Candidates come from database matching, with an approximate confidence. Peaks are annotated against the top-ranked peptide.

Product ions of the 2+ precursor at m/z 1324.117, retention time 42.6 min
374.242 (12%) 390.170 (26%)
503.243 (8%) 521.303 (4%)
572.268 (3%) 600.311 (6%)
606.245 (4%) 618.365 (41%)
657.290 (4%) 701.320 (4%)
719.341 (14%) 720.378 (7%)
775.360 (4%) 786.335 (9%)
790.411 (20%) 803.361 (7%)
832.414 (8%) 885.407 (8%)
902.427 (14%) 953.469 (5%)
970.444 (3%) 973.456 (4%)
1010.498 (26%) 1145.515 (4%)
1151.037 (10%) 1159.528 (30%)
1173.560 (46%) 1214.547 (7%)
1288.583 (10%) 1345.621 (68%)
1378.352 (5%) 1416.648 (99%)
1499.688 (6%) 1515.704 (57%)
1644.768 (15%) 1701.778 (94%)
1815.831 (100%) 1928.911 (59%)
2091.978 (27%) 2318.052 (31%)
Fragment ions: 374.242 y4, 521.303 y5 +F, 618.365 y6 +P, 790.411 y7 +D[Carbamidomethyl], 953.469 y8 +Y, 1010.498 y9 +G, 1173.560 y10 +Y, 1288.583 y11 +D, 1345.621 y12 +G, 1416.648 y13 +A, 1515.704 y14 +V, 1644.768 y15 +E, 1701.778 y16 +G, 1815.831 y17 +N, 1928.911 y18 +L, 2091.978 y19 +Y, 2318.052 y21 +PE, 1159.528 y21²⁺, 832.414 b7, 1151.037 y21-NH3²⁺, 701.320 b6-H2O, 1214.547 b11-NH3, 390.170 PEY internal
Proposed sequence: SEIPEYLNGEVAGDYGYD[Carbamidomethyl]PFGLGK
Match confidence: 90%
Other possibilities: none
Modifications: carbamidomethylation on D18
Molecular formula: C120H171N27O41
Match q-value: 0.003
Measured neutral mass: 2646.219 Da
Order not shown by the fragments: S1-I3, P4-E5, G21-K24

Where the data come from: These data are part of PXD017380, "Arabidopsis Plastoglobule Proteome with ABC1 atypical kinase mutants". Sample source (organism): Arabidopsis thaliana. Recorded for this sample: strain: Col-0; time: 2.5 weeks growth; medium: soil, 16 hour photoperiod. Enzymatic digestion was performed using trypsin. Instrument = Q Exactive.